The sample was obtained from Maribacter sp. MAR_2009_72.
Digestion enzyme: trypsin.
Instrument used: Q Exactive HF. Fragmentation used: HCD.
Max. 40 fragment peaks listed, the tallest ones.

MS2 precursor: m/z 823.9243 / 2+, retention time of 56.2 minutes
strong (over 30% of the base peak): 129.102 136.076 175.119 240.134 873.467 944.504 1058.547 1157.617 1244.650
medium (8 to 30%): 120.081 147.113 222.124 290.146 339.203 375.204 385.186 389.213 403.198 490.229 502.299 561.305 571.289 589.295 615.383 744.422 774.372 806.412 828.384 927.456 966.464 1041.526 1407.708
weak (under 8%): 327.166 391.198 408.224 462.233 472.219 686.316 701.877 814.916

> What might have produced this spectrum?
(-17.03)-QKYSVNAEELLVDR (confidence 99%)

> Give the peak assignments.
1058.547 = y9, 944.504 = y8, 1244.650 = y11, 175.119 = y1, 240.134 = b2, 136.076 = Y immonium, 873.467 = y7, 1157.617 = y10, 385.186 = b3-H2O, 403.198 = b3, 744.422 = y6, 561.305 = a5, 490.229 = b4, 1407.708 = y12, 389.213 = y3, 502.299 = y4, 589.295 = b5, 615.383 = y5, 290.146 = y2, 1041.526 = y9-NH3, 222.124 = b2-H2O, 774.372 = b7, 571.289 = b5-H2O, 375.204 = a3, 472.219 = b4-H2O, 462.233 = a4, 686.316 = b6-NH3, 814.916 = prec-H2O++

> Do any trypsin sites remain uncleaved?
Missed after K2; count 1.

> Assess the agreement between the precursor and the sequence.
The expected m/z is 823.9229, making the error +1.8 ppm.

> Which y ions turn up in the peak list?
y1, y2, y3, y4, y5, y6, y7, y8, y9, y10, y11 and y12.

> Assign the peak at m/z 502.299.
At m/z 502.299: y4, corresponding to the last 4 residues (LVDR), charge 1+.